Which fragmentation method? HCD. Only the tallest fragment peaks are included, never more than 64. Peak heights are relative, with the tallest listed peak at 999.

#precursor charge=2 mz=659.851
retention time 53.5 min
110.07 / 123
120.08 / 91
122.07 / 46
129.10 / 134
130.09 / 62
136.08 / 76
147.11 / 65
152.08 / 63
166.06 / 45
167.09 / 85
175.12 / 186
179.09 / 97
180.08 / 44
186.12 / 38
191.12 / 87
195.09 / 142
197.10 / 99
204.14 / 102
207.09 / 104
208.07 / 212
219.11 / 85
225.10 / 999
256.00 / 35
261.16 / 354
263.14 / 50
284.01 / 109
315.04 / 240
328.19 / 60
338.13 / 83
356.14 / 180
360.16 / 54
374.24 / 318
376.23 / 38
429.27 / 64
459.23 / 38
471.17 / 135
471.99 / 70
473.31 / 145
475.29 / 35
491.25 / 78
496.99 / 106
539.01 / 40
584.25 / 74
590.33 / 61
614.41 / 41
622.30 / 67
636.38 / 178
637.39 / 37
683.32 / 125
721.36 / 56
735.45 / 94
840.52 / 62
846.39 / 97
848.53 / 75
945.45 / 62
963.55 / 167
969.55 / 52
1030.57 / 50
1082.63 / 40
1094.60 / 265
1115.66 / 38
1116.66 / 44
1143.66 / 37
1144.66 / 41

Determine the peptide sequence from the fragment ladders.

A precursor at m/z 659.851 with charge 2+ means a neutral mass of 1317.687 Da.

Here is the y series, read from the C-terminus and starting from water plus a proton (19.018):
y1 147.11: +128.09 = K
y2 204.14: +57.03 = G
y3 261.16: +57.02 = G
y4 374.24: +113.08 = L/I
y5 473.31: +99.07 = V
y6 636.38: +163.07 = Y
y7 735.45: +99.07 = V
y8 848.53: +113.08 = L/I
y9 963.55: +115.02 = D
y10 1094.60: +131.05 = M
From the final y ion to the whole peptide (MH+): 224.09 = possibly H + S (order not shown)

Series: b; read from: N-terminus; start: a proton (1.007):
b2 225.10: +224.09 = possibly H + S (order not shown)
b3 356.14: +131.04 = M
b4 471.17: +115.03 = D
b5 584.25: +113.08 = L/I
b6 683.32: +99.07 = V
b7 846.39: +163.07 = Y
b8 945.45: +99.06 = V

Combined: (224.09 Da)MDLVYVLGGK. These steps give only the mass of each gap. Each L may be isoleucine.

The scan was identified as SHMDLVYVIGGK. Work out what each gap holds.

224.09: SH, 224.091 by calculation
The peptide's calculated mass is 1317.675 Da.

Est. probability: 90%
Fragment annotation: 225.10 = b2, 261.16 = y3, 374.24 = y4, 1094.60 = y10, 356.14 = b3, 636.38 = y6, 963.55 = y9, 473.31 = y5, 471.17 = b4, 129.10 = y1-H2O, 683.32 = b6, 110.07 = H immonium, 207.09 = b2-H2O, 204.14 = y2, 197.10 = a2, 846.39 = b7, 735.45 = y7, 338.13 = b3-H2O, 491.25 = int DLVY, 136.08 = Y immonium, 848.53 = y8, 584.25 = b5, 147.11 = y1, 130.09 = y1-NH3, 945.45 = b8, 328.19 = int DLV, 360.16 = int MDL, 263.14 = int VY, 376.23 = int LVY, 186.12 = y2-H2O, 459.23 = int MDLV, 475.29 = int LVYV